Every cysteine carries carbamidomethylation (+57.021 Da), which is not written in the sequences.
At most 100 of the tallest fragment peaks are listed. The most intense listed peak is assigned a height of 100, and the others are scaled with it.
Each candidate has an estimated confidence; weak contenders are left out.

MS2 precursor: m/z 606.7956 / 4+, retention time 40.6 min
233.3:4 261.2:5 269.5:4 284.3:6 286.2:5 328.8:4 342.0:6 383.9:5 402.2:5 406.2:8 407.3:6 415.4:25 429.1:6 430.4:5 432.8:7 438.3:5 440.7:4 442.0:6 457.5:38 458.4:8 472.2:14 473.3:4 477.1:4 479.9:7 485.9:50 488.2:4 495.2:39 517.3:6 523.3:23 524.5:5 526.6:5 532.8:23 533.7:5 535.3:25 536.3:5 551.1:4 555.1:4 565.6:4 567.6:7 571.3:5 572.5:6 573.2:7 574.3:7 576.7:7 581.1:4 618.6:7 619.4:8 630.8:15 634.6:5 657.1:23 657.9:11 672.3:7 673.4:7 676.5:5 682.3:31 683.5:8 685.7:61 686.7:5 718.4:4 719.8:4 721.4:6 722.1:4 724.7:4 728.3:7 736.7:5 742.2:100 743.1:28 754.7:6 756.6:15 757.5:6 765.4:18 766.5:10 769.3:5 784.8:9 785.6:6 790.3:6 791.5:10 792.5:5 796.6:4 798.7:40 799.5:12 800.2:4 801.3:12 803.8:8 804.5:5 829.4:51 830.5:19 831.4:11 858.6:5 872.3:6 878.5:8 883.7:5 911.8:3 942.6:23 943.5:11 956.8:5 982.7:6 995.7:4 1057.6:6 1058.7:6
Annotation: y4 = 406.2 | y5 +E = 535.3 | y6 +M[+15.9949] = 682.3 | y7 +F = 829.4 | y7(2+) = 415.4 | y8 +I = 942.6 | b2 +RE = 286.2 | b4 +EG = 472.2 | b6 +EA = 672.3 | b11(2+) = 657.1 | b12(2+) +G = 685.7 | b12(3+) = 457.5 | b13(2+) +L = 742.2 | b13(3+) = 495.2 | b14(2+) +I = 798.7 | b14(3+) = 532.8 | b16(3+) +FM[+15.9949] = 630.8 | y5-18 = 517.3 | b4 isotope = 473.3 | y5 isotope = 536.3 | y6 isotope = 683.5 | y7 isotope = 830.5 | y8 isotope = 943.5
Peptide: REEGEAFAREHGLIFM[+15.9949]ETSAK (99%)
Formula: C104H162N30O35S | Theoretical neutral mass: 2423.1540 Da | Precursor mass error: -0.3 ppm | Share of listed intensity explained: 51% | Backbone bonds with an ion: 10 of 20 | Protein match: RAB2B, member RAS onco family (RAB2B, A0A8D0MP41) | Location: 131-151 | Taxon: Sus scrofa | Observed mass: 2423.153 Da | Stretches of unproven order: R1-E2, E3-G4, E5-A6, F7-H11, T18-K21

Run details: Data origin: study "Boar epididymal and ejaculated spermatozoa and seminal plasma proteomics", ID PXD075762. The analysed material came from Sus scrofa domesticus. SDS protein extraction, SDS-PAGE (4-20%) cut into 20 bands, in-gel digestion, C18 zip-tip cleanup; nanoLC (PepMap C18 50 cm, 90 min gradient) on LTQ Orbitrap Velos, positive DDA top-20 CID. Recorded for this sample: strain: Pietrain; material: epididymal spermatozoa; health: mature fertile; fraction: gel band 14; extract: SDS extraction, SDS-PAGE in-gel tryptic digest. For digestion, trypsin was used. The mass spectrometer used was LTQ Orbitrap Velos, with CID as the fragmentation method. Fragments were measured at unit resolution, so match them within 0.5 m/z.